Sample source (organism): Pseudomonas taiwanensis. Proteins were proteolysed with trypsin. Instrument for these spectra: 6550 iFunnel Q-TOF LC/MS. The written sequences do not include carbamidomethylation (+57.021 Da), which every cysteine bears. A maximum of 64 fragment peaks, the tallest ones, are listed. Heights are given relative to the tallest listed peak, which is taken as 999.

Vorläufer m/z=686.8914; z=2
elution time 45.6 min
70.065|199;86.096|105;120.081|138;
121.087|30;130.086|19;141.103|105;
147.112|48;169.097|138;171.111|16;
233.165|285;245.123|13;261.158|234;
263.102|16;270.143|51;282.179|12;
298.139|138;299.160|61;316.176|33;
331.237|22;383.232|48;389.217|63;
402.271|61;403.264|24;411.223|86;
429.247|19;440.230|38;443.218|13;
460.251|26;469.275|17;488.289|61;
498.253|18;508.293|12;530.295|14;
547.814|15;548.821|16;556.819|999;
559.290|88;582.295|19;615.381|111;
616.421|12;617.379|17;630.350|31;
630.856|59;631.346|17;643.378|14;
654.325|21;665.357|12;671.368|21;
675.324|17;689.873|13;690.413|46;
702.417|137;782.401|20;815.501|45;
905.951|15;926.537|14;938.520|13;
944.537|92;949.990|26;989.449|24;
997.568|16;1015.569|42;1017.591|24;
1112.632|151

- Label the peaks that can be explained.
  70.065 imm. P | 86.096 imm. L/I | 120.081 imm. F | 130.086 y1-NH3 | 141.103 PA-CO internal | 147.112 y1 | 169.097 PA internal | 171.111 VA internal | 233.165 a2 | 261.158 b2 | 298.139 PAE internal | 331.237 y3 | 402.271 y4 | 411.223 PAEI internal | 429.247 b4 | 498.253 PAEIS internal | 508.293 y11(2+) | 547.814 y12-H2O(2+) | 556.819 y12(2+) | 615.381 y7 | 630.350 y13(2+) | 643.378 a6 | 671.368 b6 | 702.417 y8 | 815.501 y9 | 926.537 y10-H2O | 944.537 y10 | 997.568 y11-H2O | 1015.569 y11 | 1112.632 y12

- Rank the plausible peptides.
  1) LFPAEISGGVAAIK, 0.99